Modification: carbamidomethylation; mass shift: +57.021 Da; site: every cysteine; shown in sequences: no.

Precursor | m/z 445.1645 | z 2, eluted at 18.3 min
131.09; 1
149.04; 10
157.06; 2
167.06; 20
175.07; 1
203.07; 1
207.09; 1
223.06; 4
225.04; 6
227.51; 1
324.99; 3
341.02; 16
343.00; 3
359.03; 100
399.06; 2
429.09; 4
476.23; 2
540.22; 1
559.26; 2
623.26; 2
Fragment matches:
175.07: a2
203.07: b2
476.23: y4-CH4SO
540.22: y4
Call: SDM[Oxidation]SM[Oxidation]MR [0.50]; alternatively SDM[Oxidation]SMM[Oxidation]R [0.40]
These differ only in where the modification sits.
Protein's organism: Saccharomyces cerevisiae

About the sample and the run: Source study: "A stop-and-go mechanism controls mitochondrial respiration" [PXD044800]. The sample was prepared from Saccharomyces cerevisiae. Experimental condition: material: mitochondria. Digested with trypsin. The spectra were recorded on Orbitrap Exploris 480.